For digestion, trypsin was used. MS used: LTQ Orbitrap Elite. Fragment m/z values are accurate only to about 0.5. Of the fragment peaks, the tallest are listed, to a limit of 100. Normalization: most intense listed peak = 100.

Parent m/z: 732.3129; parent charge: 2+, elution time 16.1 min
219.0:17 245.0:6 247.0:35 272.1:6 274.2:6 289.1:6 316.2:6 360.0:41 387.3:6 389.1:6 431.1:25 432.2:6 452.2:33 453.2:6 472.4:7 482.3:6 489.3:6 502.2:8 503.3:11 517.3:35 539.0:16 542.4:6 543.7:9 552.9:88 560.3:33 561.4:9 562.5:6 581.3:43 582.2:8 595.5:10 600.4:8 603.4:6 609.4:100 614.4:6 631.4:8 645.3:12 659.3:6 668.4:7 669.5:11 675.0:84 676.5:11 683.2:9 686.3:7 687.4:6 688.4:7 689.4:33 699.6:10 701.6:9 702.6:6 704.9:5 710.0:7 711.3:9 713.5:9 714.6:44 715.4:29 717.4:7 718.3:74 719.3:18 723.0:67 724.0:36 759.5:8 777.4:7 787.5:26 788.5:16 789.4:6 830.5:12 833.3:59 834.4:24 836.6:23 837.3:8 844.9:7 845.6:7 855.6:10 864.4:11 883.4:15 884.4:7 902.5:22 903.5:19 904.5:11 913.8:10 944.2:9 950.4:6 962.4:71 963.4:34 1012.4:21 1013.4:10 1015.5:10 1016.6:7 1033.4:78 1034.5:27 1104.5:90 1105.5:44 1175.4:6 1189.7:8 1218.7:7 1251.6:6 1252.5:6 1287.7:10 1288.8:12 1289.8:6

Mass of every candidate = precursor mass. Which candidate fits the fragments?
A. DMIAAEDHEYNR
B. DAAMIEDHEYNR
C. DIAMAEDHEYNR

Option: A; peptide: DMIAAEDHEYNR.

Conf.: 0.99
Peak assignments: {"a2": 219.0, "b2": 247.0, "y2-NH3": 272.1, "y2": 289.1, "b3": 360.0, "b4": 431.1, "b4+i": 432.2, "y3": 452.2, "y3+i": 453.2, "b5": 502.2, "y8(2+)": 517.3, "y9(2+)": 552.9, "y4": 581.3, "y4+i": 582.2, "a6": 603.4, "y10(2+)": 609.4, "b11(2+)": 645.3, "y11(2+)": 675.0, "y5": 718.3, "y5+i": 719.3, "prec-H2O(2+)": 723.0, "y6": 833.3, "y6+i": 834.4, "b8": 883.4, "b8+i": 884.4, "y7": 962.4, "y7+i": 963.4, "b9": 1012.4, "b9+i": 1013.4, "y8": 1033.4, "y8+i": 1034.5, "y9": 1104.5, "y9+i": 1105.5, "b10": 1175.4}